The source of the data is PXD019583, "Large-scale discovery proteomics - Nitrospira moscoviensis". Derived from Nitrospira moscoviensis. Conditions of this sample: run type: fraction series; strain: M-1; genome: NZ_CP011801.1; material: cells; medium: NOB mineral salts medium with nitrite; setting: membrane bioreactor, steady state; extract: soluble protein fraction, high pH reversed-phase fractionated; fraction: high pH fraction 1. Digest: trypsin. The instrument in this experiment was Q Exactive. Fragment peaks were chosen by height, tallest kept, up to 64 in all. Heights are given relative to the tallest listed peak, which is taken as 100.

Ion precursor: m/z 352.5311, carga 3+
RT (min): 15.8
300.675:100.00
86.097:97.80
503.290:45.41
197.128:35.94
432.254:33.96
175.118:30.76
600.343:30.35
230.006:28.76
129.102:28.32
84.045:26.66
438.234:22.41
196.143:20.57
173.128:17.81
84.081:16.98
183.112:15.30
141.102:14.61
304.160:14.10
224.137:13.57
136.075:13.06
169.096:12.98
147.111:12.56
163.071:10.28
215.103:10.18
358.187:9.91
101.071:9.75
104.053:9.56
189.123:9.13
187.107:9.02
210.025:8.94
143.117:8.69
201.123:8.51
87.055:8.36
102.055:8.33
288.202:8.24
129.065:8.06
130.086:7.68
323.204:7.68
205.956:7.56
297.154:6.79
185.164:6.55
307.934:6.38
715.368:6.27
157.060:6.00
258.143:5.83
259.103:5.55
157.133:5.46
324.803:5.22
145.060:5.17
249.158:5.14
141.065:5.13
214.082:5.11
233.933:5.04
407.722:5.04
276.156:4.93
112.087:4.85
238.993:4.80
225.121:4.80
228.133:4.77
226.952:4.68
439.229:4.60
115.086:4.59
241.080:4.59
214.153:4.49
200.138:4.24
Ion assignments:
  175.118 y1
  304.160 y2
  432.254 y3
  503.290 y4
  600.343 y5
  300.675 y5++
  715.368 y6
  358.187 y6++
  407.722 y7++
  224.137 b2-H2O
  225.121 b2-NH3
  323.204 b3-H2O
  438.234 b4-H2O
  101.071 a1
  214.153 a2
  141.102 PA-CO internal
  169.096 PA internal
  187.107 VD-CO internal
  200.138 AK internal
  215.103 VD internal
  258.143 KE internal
  84.045 immonium E-H2O
  84.081 immonium K-NH3
  86.097 immonium L/I
  102.055 immonium E
  112.087 immonium R-NH3
Proposed peptide: QLVDPAKER (confidence 0.99)
Modifications: none
Chemical formula: C45H78N14O15
Monoisotopic mass: 1054.5771 Da
Mass error: -5.3 ppm
Intensity explained: 60%
Bond coverage: 7 of 8
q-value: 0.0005
From protein: Leucine--tRNA ligase (leuS, A0A0K2GJ43)
Observed mass: 1054.571 Da